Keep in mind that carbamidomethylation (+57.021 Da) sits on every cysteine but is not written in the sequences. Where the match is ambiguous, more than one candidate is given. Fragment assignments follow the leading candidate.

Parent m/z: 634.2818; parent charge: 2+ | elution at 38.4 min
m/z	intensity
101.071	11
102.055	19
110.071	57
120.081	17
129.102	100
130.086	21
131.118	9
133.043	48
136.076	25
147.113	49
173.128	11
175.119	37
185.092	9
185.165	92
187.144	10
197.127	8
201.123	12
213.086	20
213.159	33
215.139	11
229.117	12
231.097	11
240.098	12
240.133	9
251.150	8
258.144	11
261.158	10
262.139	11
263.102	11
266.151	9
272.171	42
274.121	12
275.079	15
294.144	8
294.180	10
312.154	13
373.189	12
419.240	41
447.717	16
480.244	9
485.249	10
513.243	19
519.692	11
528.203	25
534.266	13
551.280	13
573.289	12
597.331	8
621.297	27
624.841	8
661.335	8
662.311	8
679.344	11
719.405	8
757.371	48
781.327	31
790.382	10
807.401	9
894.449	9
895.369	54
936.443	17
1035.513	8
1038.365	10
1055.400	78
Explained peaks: 175.119 = y1 +R, 272.171 = y2 +P, 419.240 = y3 +F, 534.266 = y4 +D, 621.297 = y5 +S, 781.327 = y6 +C, 895.369 = y7 +N, 1055.400 = y8 +C, 528.203 = y8(2+), 213.159 = b2 +VL, 373.189 = b3 +C, 1038.365 = y8-NH3, 519.692 = y8-NH3(2+), 185.165 = a2, 120.081 = imm F, 133.043 = imm C(cam)
Call: VLCNCSDFPR - confident, 99%
Molecular formula: C52H82N16O17S2
Calculated monoisotopic mass: 1266.5485 Da
Error: +0.4 ppm
Explained intensity: 43%
Observed mass: 1266.549 Da

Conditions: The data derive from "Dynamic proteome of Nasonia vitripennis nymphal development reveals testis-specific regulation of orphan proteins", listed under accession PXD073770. The sample analysed here came from Nasonia vitripennis. Proteins were subjected to digestion with trypsin. The measurements were made on Q Exactive HF.